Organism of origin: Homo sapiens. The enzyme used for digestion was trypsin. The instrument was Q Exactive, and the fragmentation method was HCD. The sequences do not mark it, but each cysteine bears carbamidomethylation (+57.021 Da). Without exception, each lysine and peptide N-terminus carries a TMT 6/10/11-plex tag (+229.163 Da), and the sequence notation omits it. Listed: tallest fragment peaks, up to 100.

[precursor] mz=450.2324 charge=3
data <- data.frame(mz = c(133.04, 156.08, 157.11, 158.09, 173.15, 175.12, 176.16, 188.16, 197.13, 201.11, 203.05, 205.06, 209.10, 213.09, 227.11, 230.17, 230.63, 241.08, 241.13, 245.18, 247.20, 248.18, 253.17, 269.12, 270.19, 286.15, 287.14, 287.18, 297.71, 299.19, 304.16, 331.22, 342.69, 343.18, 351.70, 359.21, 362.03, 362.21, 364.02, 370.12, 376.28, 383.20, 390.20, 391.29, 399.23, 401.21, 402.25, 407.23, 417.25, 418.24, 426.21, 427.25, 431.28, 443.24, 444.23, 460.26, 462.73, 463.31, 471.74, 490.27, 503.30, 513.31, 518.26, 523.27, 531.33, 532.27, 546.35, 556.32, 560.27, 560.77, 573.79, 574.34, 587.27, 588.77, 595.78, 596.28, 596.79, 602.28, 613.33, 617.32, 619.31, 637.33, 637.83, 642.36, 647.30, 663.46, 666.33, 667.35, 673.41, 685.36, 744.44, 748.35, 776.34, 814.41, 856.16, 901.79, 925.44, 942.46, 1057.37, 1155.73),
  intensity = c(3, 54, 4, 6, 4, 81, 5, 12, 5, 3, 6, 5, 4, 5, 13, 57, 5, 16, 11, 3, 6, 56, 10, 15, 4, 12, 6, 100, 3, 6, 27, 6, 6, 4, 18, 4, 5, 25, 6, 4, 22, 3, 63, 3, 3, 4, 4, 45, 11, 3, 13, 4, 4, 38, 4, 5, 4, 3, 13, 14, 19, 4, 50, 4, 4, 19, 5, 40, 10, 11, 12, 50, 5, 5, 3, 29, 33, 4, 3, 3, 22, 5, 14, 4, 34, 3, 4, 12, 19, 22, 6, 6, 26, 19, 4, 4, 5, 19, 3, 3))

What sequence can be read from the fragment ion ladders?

From precursor m/z 450.2324 and charge 3+, the neutral mass comes to 1347.675 Da.

We read the y series from the C-terminus, starting from water plus a proton (19.018):
y1 175.12: +156.10 = R
y2 304.16: +129.04 = E
y3 460.26: +156.10 = R
From the last y ion to the whole peptide (MH+): 888.42 = unidentified residues

b series, N-terminal residue first, counted from a proton (1.007):
b1 390.20: +389.19 = C(+57.02) with the terminal +229.16
b2 518.26: +128.06 = Q
b3 647.30: +129.04 = E
b4 776.34: +129.04 = E

Between the cleavages of b 776.34 and y 460.26, by the precursor mass: 113.09 = L/I

The peptide CQEELRER is the match, with a theoretical mass of 1347.677 Da. These steps cannot tell L from I.

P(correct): 0.99
Assignments: 287.18: y(4)(2+) | 175.12: y(1) | 390.20: b(1) | 230.17: cleaved tag | 518.26: b(2) | 556.32: y(4)-NH3 | 443.24: y(3)-NH3 | 647.30: b(3) | 304.16: y(2) | 776.34: b(4) | 362.21: a(1) | 685.36: y(5)-NH3 | 619.31: a(3) | 814.41: y(6)-NH3 | 942.46: y(7)-NH3 | 351.70: y(5)(2+) | 490.27: a(2) | 471.74: y(7)-NH3(2+) | 286.15: y(2)-H2O | 158.09: y(1)-NH3 | 748.35: a(4) | 342.69: y(5)-H2O(2+) | 287.14: y(2)-NH3 | 230.63: y(3)(2+) | 460.26: y(3) | 523.27: b(6)(2+) | 157.11: y(1)-H2O | 343.18: y(5)-NH3(2+) | 270.19: internal LR | 133.04: C(cam) immonium | 399.23: internal ELR